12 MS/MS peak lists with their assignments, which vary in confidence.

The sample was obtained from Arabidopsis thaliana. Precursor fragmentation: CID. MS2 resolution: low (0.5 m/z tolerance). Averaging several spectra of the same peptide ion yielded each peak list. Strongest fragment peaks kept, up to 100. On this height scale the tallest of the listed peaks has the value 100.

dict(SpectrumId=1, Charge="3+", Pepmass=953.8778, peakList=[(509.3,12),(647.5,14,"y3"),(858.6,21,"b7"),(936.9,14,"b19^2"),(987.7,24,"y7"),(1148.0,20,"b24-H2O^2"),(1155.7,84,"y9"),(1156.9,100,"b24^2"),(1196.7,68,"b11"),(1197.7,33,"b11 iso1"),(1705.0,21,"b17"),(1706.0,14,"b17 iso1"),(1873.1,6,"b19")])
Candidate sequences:
  (itraq8)-GPGGDVAPVAAPAPAATPAPTAAVPK(itraq8) (prob. 60%)

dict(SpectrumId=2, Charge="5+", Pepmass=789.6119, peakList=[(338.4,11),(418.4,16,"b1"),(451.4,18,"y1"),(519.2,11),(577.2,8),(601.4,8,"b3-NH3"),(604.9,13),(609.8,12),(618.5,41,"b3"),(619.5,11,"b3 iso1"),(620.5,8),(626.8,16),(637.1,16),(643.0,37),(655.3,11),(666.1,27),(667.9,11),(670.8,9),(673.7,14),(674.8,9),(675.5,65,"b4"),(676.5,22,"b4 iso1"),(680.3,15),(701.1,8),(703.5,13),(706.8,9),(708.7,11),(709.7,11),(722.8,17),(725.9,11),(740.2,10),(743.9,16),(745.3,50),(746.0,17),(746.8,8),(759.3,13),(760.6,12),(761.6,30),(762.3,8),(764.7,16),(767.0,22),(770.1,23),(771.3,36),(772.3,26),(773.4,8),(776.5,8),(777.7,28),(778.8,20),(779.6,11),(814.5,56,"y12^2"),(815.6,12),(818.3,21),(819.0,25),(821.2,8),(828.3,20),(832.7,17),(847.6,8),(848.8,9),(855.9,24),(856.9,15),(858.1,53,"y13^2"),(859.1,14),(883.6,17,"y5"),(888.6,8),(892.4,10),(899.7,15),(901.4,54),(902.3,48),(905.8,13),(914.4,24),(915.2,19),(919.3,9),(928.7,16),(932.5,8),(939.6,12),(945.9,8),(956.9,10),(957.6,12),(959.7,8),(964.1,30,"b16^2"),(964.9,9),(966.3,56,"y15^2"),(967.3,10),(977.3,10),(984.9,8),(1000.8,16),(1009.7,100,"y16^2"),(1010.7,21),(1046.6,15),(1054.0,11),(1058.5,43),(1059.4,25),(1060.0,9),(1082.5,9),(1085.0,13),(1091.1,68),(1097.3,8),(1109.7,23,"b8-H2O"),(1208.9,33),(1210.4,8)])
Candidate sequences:
  (itraq8)-LTVGPPEENSDITAVVSESSANFIEGLVM(ox)DAK(itraq8) (prob. 99%)
Modifications: an iTRAQ 8-plex tag on the N-terminus, oxidation on M29 and an iTRAQ 8-plex tag on K32
Taxon: Arabidopsis thaliana

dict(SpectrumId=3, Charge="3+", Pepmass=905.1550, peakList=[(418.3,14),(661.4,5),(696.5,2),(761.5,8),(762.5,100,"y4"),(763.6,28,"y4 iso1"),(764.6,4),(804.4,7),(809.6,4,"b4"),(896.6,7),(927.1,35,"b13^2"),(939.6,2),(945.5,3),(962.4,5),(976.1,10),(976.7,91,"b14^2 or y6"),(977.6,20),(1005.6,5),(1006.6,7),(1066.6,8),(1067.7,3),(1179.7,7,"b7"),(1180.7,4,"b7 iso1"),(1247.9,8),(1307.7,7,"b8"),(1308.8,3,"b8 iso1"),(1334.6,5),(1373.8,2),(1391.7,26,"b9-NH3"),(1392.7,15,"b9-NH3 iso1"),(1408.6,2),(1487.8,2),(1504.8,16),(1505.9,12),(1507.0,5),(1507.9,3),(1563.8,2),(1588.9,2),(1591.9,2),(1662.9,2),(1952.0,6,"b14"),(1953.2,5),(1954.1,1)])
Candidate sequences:
  (itraq8)-YNINEQLQTDDVDVPLTK(itraq8) (prob. 90%)
Modifications: an iTRAQ 8-plex tag on the N-terminus and an iTRAQ 8-plex tag on K18
Taxon: Arabidopsis thaliana

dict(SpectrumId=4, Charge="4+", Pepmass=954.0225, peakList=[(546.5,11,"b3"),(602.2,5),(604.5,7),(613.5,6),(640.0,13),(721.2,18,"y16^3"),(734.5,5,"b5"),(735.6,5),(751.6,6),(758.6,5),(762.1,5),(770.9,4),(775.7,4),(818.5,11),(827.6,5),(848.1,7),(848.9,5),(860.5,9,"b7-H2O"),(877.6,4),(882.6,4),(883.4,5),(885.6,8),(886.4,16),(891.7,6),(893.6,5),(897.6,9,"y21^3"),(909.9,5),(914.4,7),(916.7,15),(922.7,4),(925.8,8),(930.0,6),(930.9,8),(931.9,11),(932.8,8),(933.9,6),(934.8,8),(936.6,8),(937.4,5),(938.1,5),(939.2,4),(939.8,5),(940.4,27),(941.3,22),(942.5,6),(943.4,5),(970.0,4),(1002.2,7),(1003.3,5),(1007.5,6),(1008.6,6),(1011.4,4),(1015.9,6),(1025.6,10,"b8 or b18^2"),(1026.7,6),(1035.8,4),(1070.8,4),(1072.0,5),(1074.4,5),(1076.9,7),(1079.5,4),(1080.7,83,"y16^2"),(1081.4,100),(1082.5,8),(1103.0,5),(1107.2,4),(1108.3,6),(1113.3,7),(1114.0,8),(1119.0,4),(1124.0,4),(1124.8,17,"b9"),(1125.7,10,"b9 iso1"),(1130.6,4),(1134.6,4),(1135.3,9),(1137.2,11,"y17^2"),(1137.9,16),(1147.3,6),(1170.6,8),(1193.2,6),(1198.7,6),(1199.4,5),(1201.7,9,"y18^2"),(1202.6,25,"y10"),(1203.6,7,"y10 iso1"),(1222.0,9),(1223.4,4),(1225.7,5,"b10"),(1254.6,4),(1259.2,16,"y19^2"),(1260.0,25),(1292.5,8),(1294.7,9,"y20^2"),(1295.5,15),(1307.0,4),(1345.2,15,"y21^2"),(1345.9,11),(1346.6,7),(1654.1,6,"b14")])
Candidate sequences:
  (itraq8)-AAVSTGSFVTADELPSLVEK(itraq8)PAAEVIHFYR (prob. 90%)
Modifications: an iTRAQ 8-plex tag on the N-terminus and an iTRAQ 8-plex tag on K20
Taxon: Arabidopsis thaliana

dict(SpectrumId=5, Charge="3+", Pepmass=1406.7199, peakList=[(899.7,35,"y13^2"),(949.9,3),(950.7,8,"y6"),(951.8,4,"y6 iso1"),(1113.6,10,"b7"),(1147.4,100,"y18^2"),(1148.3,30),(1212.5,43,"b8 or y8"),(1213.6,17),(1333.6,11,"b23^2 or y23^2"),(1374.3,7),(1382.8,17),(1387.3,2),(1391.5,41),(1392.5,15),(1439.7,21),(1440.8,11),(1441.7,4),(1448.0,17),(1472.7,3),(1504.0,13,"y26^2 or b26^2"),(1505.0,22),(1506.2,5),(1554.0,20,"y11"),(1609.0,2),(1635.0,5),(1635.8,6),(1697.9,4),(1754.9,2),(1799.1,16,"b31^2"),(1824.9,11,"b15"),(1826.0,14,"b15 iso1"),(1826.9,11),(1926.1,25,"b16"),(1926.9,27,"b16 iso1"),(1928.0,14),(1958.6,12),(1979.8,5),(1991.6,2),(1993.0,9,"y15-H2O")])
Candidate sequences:
  (itraq8)-ENDEGTYVLLNGSGATPQGNVPFLDLFDINTGNK(itraq8) (prob. 90%)
Modifications: an iTRAQ 8-plex tag on the N-terminus and an iTRAQ 8-plex tag on K34
Taxon: Arabidopsis thaliana

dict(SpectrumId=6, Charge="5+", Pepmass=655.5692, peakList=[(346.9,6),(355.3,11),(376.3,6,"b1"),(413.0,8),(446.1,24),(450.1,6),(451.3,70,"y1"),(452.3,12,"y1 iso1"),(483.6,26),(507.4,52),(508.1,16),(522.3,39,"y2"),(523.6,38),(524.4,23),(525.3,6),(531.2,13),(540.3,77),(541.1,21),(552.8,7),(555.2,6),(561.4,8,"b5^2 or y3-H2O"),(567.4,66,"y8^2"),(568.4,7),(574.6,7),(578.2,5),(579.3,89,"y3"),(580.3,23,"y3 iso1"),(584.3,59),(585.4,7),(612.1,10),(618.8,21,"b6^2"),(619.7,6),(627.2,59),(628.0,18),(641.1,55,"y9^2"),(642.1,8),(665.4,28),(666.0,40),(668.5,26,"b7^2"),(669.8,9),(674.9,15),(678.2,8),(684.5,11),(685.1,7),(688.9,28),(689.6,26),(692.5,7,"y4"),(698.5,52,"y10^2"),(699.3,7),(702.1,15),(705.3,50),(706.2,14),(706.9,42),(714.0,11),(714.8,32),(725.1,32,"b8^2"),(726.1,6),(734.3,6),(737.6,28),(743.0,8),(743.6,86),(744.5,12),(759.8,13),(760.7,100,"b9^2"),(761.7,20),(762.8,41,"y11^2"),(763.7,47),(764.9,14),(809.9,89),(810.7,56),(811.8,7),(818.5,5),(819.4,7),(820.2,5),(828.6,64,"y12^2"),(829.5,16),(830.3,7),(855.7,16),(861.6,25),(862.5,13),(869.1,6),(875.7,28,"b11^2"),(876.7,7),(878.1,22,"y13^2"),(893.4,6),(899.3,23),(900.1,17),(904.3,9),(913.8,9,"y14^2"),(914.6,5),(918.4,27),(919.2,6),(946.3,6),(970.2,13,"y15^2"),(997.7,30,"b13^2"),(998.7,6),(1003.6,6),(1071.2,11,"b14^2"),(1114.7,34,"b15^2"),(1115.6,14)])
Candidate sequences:
  (itraq8)-AAELK(itraq8)DVLAVMEDFSPEQLGAK(itraq8) (prob. 99%)
Modifications: an iTRAQ 8-plex tag on the N-terminus, an iTRAQ 8-plex tag on K5 and an iTRAQ 8-plex tag on K22
Taxon: Arabidopsis thaliana

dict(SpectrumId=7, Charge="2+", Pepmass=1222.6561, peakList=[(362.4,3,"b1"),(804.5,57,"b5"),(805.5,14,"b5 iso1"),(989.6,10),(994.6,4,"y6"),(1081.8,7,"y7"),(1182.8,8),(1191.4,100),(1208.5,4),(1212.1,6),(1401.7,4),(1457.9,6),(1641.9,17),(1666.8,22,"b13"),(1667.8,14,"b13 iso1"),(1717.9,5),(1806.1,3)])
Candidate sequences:
  (itraq8)-GVDLDALLDM(ox)STDDLVK(itraq8) (prob. 90%)
Modifications: an iTRAQ 8-plex tag on the N-terminus, oxidation on M10 and an iTRAQ 8-plex tag on K17

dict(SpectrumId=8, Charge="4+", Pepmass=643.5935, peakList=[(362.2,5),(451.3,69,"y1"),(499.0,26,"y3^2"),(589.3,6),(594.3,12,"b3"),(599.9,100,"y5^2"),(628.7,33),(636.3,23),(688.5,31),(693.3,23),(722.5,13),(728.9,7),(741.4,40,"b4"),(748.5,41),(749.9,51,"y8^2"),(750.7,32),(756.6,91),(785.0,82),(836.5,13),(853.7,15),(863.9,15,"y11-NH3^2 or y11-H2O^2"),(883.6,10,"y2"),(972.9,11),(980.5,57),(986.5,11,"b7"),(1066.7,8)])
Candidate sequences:
  (itraq8)-MSAM(ox)SSASDNASDLK(itraq8)K(itraq8) (prob. 60%)
  (itraq8)-M(ox)SAMSSASDNASDLK(itraq8)K(itraq8) (prob. 40%)
The site of the modification is ambiguous.
Taxon: Arabidopsis thaliana

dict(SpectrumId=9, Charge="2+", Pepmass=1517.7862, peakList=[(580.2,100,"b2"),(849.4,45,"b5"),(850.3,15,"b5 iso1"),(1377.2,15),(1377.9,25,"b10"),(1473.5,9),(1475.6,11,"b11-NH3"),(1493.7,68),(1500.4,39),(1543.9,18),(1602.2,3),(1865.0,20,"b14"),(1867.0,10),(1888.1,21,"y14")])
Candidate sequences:
  (itraq8)-C(cam)DGVIGQLTEDWGETLFSALSK(itraq8) (prob. 60%)

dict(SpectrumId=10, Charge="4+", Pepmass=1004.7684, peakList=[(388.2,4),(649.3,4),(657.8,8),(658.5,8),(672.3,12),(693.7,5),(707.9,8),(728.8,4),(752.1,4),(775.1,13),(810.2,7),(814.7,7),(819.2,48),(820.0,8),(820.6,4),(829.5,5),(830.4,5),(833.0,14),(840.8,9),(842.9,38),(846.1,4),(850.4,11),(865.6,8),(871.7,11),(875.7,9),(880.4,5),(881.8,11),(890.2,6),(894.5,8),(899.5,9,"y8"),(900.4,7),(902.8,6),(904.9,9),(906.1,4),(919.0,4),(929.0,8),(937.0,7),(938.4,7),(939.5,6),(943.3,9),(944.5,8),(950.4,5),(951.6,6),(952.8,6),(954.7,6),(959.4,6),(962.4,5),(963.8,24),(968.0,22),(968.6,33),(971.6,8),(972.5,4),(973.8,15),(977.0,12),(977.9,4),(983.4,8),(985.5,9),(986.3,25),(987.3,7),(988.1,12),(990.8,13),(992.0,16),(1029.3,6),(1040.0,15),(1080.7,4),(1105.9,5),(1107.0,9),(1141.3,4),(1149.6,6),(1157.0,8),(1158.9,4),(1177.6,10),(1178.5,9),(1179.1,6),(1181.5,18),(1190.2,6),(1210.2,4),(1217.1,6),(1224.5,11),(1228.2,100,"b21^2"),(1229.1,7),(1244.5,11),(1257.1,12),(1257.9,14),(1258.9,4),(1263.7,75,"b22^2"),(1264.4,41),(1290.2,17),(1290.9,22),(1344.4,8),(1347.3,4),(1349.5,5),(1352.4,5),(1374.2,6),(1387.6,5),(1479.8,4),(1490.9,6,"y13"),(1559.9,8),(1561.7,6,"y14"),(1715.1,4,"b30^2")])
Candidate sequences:
  (itraq8)-DLETPGLANVAATVMNLHGFVAPSDYEPTLIEVVE (prob. 60%)

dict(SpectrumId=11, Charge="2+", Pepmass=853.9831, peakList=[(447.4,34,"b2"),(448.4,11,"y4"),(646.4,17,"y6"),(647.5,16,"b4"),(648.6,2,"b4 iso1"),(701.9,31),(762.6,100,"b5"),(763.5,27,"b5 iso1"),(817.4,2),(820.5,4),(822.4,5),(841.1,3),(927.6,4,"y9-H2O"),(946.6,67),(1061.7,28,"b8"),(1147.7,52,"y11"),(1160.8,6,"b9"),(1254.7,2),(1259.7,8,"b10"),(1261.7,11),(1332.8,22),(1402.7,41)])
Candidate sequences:
  (itraq8)-AAISN(deam)GIEVVSVSR (prob. 99%)
Modifications: an iTRAQ 8-plex tag on the N-terminus and deamidation on N5
Taxon: Arabidopsis thaliana

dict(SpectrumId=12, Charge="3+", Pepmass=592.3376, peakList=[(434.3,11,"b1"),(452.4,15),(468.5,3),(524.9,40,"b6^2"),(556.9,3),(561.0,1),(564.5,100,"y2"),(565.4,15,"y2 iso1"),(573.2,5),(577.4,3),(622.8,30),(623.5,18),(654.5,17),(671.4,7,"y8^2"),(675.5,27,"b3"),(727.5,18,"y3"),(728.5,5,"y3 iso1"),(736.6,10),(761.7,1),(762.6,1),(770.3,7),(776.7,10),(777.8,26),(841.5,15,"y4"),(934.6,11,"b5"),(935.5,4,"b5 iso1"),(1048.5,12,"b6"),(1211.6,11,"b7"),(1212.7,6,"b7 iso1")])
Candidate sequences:
  (itraq8)-EIQMQNYLK(itraq8) (prob. 99%)
Modifications: an iTRAQ 8-plex tag on the N-terminus and an iTRAQ 8-plex tag on K9
Taxon: Arabidopsis thaliana